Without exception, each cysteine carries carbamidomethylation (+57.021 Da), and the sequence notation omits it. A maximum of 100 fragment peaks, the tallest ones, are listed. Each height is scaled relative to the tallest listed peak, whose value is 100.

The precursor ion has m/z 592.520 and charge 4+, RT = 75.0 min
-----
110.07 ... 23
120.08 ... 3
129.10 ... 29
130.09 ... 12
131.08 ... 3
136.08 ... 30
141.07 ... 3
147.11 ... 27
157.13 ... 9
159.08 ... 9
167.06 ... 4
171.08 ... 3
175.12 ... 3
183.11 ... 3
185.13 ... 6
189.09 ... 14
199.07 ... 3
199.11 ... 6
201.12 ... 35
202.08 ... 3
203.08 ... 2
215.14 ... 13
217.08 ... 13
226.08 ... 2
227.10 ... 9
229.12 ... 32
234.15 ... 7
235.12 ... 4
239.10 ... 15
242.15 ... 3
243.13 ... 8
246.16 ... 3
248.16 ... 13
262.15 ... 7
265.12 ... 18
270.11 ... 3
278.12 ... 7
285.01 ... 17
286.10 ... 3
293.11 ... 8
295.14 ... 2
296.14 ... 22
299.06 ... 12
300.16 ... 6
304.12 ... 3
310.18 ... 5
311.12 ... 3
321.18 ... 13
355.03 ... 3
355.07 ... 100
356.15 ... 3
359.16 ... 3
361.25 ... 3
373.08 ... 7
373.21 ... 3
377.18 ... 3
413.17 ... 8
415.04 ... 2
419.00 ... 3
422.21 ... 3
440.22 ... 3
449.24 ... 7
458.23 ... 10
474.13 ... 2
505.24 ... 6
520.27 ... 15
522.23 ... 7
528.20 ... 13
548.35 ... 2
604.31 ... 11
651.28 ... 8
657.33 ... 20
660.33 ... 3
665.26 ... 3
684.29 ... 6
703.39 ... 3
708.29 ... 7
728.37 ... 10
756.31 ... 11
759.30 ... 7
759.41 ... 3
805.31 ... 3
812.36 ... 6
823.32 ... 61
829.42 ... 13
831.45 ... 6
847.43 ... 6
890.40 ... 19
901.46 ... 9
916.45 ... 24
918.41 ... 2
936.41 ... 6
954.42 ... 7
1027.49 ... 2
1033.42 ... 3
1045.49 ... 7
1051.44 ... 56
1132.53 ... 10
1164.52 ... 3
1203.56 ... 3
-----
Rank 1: SAHPEEGDLDLASESTAHAQSSK [probable, 90%]
PTMs: none
Elemental formula: C96H151N29O41
Share of listed intensity explained: 44%
Cleavages seen: 20 of 22
Identified fragments: 823.32 (b8); 1051.44 (b10); 129.10 (y1-18); 147.11 (y1); 916.45 (y9); 110.07 (immonium H); 296.14 (b3); 657.33 (y6); 520.27 (y5); 528.20 (internal PEEGD); 829.42 (y8); 321.18 (y3); 130.09 (y1-17); 728.37 (y7); 1132.53 (y11); 159.08 (b2); 651.28 (b6); 413.17 (internal PEEG); 708.29 (b7); 278.12 (b3-18); 234.15 (y2); 1045.49 (y10); 449.24 (y4); 522.23 (b5); 936.41 (b9); 300.16 (internal DLA); 131.08 (a2); 1033.42 (b10-18); 356.15 (internal PEE); 805.31 (b8-18); 141.07 (b2-18); 286.10 (internal SES-18); 1203.56 (y12); 304.12 (internal SES); 1164.52 (b11); 1027.49 (y10-18)

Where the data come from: Origin (species): Homo sapiens. Sample details: strain: HEK293T; material: cells; method: Q Exactive, data-dependent MS/MS. These are HCD spectra.